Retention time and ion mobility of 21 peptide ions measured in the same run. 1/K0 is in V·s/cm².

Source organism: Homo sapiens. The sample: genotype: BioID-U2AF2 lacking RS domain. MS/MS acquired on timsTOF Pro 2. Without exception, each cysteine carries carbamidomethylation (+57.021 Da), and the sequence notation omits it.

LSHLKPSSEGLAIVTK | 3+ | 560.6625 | 49.0 min | 0.911
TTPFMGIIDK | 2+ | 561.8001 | 70.2 min | 0.890
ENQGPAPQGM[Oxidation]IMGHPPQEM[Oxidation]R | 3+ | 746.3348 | 41.5 min | 0.943
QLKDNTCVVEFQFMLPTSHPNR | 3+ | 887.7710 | 76.0 min | 1.061
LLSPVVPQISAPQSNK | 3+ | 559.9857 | 70.6 min | 0.898
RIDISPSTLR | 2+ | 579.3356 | 49.1 min | 0.958
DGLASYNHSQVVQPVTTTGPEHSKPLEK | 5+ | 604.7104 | 51.4 min | 0.930
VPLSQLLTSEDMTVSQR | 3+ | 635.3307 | 80.0 min | 0.913
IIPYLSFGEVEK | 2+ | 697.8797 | 81.7 min | 0.998
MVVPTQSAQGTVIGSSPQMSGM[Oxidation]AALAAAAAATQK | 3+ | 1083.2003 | 86.2 min | 1.310
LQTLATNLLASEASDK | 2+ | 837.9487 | 72.0 min | 1.098
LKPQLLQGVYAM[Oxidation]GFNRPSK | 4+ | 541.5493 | 61.2 min | 0.891
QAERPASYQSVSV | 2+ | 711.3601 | 44.5 min | 1.004
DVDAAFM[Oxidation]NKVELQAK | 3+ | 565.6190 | 58.3 min | 0.871
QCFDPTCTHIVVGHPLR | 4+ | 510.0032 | 57.8 min | 0.877
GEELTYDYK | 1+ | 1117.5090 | 44.7 min | 1.421
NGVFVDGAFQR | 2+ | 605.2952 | 68.2 min | 0.938
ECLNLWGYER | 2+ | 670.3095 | 68.9 min | 0.983
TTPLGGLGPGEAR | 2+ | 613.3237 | 52.6 min | 0.956
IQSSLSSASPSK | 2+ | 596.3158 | 33.3 min | 0.930
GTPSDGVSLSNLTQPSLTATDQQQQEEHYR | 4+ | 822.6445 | 68.2 min | 1.039